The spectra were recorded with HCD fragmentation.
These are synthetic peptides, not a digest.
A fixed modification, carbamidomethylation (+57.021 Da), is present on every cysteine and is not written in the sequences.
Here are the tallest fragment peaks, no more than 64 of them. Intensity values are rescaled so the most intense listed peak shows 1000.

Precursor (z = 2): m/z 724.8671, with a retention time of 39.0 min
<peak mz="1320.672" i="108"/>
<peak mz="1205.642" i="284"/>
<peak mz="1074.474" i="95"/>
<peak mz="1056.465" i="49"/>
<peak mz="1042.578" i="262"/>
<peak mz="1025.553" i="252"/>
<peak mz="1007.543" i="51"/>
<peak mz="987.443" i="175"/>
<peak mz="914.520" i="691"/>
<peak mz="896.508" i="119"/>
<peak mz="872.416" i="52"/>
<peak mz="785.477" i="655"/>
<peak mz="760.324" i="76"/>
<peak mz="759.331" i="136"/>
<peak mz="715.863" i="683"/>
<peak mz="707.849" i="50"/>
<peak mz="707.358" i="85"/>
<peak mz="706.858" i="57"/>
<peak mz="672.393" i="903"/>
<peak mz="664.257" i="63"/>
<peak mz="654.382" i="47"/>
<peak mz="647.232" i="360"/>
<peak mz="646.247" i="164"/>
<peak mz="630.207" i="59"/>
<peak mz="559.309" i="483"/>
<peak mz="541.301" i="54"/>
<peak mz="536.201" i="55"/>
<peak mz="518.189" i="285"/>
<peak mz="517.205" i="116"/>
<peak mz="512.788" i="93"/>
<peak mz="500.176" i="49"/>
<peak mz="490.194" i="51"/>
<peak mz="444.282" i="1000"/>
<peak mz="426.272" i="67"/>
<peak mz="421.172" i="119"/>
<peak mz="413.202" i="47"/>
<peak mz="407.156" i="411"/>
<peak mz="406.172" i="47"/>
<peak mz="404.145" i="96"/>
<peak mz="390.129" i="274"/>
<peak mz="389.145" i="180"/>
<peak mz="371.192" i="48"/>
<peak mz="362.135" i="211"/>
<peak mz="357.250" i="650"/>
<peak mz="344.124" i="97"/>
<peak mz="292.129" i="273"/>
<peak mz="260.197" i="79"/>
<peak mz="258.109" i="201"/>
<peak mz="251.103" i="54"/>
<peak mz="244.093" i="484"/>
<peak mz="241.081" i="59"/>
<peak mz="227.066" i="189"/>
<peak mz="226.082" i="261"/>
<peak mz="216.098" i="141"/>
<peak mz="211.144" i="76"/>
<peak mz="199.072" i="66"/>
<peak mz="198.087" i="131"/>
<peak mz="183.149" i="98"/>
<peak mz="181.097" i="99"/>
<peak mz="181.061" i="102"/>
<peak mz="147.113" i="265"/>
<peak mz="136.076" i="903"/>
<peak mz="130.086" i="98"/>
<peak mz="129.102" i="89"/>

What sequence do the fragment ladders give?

The precursor, m/z 724.8671 with charge state 2+, has neutral mass 1447.720 Da.

y-ion series, C-terminus onward, starting at 19.018 (water plus a proton):
y1 147.113: +128.095 = K
y2 260.197: +113.084 = L/I
y3 357.250: +97.053 = P
y4 444.282: +87.032 = S
y5 559.309: +115.027 = D
y6 672.393: +113.084 = L/I
y7 785.477: +113.084 = L/I
y8 914.520: +129.043 = E
y9 1042.578: +128.058 = Q
y10 1205.642: +163.064 = Y
y11 1320.672: +115.030 = D
Gap between the last y ion and the whole peptide (MH+): 128.05 = Q

The b ladder begins at 1.007 (a proton) and is read from the N-terminus:
b2 244.093: +243.086 = possibly D + Q, or E + N, or G + W
b3 407.156: +163.063 = Y
b5 664.257: +257.101 = possibly A + W, or C(+57.02) + P, or E + Q

For the matched peptide, QDYQEILDSPIK, the calculated mass is 1447.719 Da. The steps do not tell L from I, so the letters chosen there are not shown by the ladders.

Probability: 99%
Peak annotations: y1-H2O at 129.102, y1-NH3 at 130.086, imm. Y at 136.076, y1 at 147.113, int. PI-CO at 183.149, int. PI at 211.144, a2 at 216.098, b2-H2O at 226.082, b2-NH3 at 227.066, b2 at 244.093, int. QE at 258.109, y2 at 260.197, int. YQ at 292.129, y3 at 357.250, int. QEI at 371.192, b3-H2O at 389.145, b3-NH3 at 390.129, b3 at 407.156, int. LDSP at 413.202, int. YQE at 421.172, y4-H2O at 426.272, y4 at 444.282, y9-H2O^2 at 512.788, b4-H2O at 517.205, b4-NH3 at 518.189, int. DYQE at 536.201, y5-H2O at 541.301, y5 at 559.309, b5-H2O at 646.247, b5-NH3 at 647.232, y6-H2O at 654.382, b5 at 664.257, y6 at 672.393, precursor-H2O^2 at 715.863, b6-H2O at 759.331, y7 at 785.477, b7-H2O at 872.416, y8-H2O at 896.508, y8 at 914.520, b8-H2O at 987.443, y9-NH3 at 1025.553, y9 at 1042.578, b9-H2O at 1074.474, y10 at 1205.642, y11 at 1320.672